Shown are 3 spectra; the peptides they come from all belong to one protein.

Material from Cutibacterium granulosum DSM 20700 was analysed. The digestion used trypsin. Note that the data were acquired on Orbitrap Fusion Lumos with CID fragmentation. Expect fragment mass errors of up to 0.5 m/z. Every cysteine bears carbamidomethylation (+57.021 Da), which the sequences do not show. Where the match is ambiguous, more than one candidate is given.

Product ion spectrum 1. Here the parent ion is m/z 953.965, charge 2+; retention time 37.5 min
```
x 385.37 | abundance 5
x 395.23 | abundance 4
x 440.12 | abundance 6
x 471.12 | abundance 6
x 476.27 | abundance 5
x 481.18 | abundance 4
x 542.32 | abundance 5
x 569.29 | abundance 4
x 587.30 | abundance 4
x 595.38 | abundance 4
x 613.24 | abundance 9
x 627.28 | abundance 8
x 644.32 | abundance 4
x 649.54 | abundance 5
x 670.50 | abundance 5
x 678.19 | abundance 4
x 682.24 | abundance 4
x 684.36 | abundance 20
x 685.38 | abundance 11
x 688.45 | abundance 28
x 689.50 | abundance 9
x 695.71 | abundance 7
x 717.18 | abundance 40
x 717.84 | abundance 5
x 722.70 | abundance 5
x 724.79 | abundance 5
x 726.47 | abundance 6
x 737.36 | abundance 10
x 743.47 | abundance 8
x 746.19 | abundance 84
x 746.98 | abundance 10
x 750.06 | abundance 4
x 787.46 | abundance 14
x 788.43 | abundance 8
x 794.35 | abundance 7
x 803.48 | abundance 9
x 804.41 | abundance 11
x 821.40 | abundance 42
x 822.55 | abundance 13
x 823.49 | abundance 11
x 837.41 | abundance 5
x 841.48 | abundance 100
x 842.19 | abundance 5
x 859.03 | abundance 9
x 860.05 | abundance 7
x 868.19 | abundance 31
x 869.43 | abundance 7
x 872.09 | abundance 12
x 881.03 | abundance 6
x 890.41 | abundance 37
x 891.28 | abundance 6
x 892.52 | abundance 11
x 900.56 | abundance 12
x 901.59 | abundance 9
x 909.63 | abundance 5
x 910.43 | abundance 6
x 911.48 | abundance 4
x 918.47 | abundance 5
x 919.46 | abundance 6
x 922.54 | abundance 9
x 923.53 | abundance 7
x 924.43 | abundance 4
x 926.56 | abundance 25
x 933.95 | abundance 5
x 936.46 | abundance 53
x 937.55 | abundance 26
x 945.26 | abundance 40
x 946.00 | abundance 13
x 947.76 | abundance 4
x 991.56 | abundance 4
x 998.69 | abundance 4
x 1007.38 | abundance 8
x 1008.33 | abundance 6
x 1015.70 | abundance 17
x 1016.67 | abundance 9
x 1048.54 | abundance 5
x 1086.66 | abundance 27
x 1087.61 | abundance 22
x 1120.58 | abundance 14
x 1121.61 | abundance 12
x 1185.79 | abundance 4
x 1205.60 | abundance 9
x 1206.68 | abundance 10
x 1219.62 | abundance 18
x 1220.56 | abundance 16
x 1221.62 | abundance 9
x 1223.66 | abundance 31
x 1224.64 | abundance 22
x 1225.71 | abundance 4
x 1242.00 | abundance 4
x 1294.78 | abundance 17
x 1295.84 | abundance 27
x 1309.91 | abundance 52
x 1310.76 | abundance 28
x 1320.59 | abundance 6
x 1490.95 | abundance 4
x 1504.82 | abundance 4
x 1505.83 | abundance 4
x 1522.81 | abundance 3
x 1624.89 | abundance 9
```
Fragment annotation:
385.37,y3 +THK
587.30,y5 +TT
688.45,y6 +T
787.46,y7 +V
900.56,y8 +I
1015.70,y9 +D
1086.66,y10 +A
1223.66,y11 +H
1294.78,y12 +A
1490.95,y14 +PV
746.19,y14++
868.19,y16++ +ED
613.24,b6
684.36,b7 +A
821.40,b8 +H
892.52,b9 +A
1007.38,b10 +D
1120.58,b11 +I
1219.62,b12 +V
1320.59,b13 +T
1522.81,b15 +TT
569.29,y5-H2O
670.50,y6-H2O
1206.68,y11-NH3
859.03,y16-H2O++
595.38,b6-H2O
804.41,b8-NH3
1504.82,b15-H2O
803.48,b8-H2O or y15++
945.26,prec-H2O++
685.38,b7 isotope
689.50,y6 isotope
788.43,y7 isotope
822.55,b8 isotope
901.59,y8 isotope
1008.33,b10 isotope
1016.67,y9 isotope
1087.61,y10 isotope
1121.61,b11 isotope
1220.56,b12 isotope
1224.64,y11 isotope
Peptide candidates:
1. GDEDPVAHADIVTTTTHK (almost certain, 99%)

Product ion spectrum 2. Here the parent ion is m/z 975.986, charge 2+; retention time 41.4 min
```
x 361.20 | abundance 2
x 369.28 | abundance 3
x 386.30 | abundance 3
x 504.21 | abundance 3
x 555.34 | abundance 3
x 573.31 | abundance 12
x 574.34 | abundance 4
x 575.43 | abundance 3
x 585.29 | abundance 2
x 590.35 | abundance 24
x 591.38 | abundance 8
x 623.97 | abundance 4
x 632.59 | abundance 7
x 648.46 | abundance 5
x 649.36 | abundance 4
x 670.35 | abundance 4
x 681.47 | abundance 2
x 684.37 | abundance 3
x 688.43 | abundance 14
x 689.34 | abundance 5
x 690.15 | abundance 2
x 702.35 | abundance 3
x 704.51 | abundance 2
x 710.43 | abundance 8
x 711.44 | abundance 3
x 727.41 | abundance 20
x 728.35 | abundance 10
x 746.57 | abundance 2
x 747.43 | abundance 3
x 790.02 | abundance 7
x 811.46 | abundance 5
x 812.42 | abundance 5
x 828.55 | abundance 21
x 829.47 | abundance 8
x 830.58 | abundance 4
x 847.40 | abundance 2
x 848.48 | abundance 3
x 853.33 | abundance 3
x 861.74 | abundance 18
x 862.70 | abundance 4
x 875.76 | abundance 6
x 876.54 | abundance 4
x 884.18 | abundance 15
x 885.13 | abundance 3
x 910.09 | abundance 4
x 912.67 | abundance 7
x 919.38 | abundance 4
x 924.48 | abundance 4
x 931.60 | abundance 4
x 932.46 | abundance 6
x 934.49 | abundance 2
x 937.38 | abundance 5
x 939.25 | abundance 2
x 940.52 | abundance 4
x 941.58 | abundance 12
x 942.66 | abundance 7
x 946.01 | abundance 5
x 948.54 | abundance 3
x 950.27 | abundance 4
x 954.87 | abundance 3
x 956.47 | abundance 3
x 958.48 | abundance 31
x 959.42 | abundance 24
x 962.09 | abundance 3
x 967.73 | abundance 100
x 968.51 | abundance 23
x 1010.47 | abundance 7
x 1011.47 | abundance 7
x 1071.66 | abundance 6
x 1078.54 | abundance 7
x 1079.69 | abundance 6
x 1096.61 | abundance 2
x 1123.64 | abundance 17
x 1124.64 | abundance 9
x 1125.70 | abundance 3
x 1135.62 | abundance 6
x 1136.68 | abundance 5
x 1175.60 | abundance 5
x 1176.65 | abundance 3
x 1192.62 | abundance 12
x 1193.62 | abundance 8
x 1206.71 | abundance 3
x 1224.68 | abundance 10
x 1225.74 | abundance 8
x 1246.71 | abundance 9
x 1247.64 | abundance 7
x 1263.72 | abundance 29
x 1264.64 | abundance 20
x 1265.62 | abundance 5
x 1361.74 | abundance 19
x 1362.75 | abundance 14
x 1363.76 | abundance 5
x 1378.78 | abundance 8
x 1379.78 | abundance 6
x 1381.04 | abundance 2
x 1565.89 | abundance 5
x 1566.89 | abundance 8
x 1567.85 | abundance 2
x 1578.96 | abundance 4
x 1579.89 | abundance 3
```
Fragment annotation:
386.30,y3 +RPN
590.35,y5 +GF
727.41,y6 +H
828.55,y7 +T
941.58,y8 +L
1078.54,y9 +H
1135.62,y10 +G
1192.62,y11 +G
1263.72,y12 +A
1378.78,y13 +D
884.18,y17++
940.52,y18++ +I
688.43,b7
1010.47,b11
1123.64,b12 +L
1224.68,b13 +T
1361.74,b14 +H
1565.89,b16 +GF
861.74,b17++ +R
369.28,y3-NH3
710.43,y6-NH3
811.46,y7-NH3
1175.60,y11-NH3
1246.71,y12-NH3
555.34,b6-H2O
670.35,b7-H2O
1206.71,b13-H2O
573.31,b6 or y5-NH3
591.38,y5 isotope
689.34,b7 isotope
711.44,y6-NH3 isotope
728.35,y6 isotope
829.47,y7 isotope
942.66,y8 isotope
1079.69,y9 isotope
1124.64,b12 isotope
1136.68,y10 isotope
1176.65,y11-NH3 isotope
1193.62,y11 isotope
1225.74,b13 isotope
1247.64,y12-NH3 isotope
1264.64,y12 isotope
1362.75,b14 isotope
1379.78,y13 isotope
Peptide candidates:
1. AIGMSLDAGGHLTHGFRPN (almost certain, 99%)

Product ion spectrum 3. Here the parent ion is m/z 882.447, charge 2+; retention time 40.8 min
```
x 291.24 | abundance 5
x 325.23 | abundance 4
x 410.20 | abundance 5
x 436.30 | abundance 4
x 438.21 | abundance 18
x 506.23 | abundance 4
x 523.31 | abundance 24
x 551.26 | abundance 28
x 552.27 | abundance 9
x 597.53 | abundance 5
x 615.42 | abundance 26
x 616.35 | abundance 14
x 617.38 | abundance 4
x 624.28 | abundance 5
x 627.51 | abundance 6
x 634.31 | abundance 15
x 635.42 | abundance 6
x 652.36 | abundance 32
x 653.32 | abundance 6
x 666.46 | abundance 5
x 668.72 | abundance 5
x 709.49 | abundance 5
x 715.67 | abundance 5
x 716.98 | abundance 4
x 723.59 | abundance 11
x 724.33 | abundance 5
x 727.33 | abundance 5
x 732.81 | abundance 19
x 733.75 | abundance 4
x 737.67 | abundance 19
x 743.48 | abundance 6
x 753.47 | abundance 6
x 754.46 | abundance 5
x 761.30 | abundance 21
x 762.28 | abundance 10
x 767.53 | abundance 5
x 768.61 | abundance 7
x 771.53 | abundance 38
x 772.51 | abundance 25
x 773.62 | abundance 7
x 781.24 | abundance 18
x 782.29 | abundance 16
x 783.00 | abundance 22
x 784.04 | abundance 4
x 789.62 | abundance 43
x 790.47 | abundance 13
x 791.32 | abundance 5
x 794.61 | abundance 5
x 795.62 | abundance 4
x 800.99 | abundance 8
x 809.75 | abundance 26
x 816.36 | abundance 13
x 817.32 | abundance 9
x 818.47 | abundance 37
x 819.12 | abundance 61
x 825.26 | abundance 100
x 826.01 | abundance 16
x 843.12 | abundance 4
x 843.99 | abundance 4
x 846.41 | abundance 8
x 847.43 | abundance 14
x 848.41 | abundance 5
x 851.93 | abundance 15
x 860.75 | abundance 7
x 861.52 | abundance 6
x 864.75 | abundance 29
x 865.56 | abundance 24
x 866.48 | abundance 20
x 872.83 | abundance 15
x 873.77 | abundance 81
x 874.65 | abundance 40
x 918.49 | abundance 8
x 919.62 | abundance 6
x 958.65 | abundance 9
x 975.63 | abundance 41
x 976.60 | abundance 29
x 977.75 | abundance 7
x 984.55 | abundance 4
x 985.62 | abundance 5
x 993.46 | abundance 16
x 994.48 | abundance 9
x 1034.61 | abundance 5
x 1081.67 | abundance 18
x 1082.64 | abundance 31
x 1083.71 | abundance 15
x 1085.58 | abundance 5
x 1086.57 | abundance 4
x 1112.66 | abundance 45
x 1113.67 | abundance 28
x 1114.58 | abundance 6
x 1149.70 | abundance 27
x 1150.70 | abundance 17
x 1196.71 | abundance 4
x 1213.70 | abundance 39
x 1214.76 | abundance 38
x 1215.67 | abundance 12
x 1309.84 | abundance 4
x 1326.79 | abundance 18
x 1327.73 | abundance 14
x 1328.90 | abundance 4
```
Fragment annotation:
291.24,y3 +SGK
615.42,y6 +PNI
771.53,y7 +R
918.49,y8 +F
975.63,y9 +G
1112.66,y10 +H
1213.70,y11 +T
1326.79,y12 +L
789.62,y15++ +GGH
825.26,y16++ +A
438.21,b5
551.26,b6 +L
652.36,b7 +T
846.41,b9 +HG
993.46,b10 +F
1149.70,b11 +R
737.67,b14++ +PNI
753.47,y7-H2O
1196.71,y11-NH3
1309.84,y12-NH3
634.31,b7-H2O
410.20,a5
523.31,a6
624.28,a7
873.77,prec-H2O++
552.27,b6 isotope
616.35,y6 isotope
635.42,b7-H2O isotope
653.32,b7 isotope
976.60,y9 isotope
994.48,b10 isotope
1113.67,y10 isotope
1150.70,b11 isotope
1327.73,y12 isotope
Peptide candidates:
1. DAGGHLTHGFRPNISGK (highly likely, 90%)

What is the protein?
Serine hydroxymethyltransferase (glyA, U1FBK2).

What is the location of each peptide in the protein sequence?
AIGMSLDAGGHLTHGFRPN (167-185), DAGGHLTHGFRPNISGK (173-189), GDEDPVAHADIVTTTTHK (267-284).

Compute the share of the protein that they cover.
8% (41 of 489 residues).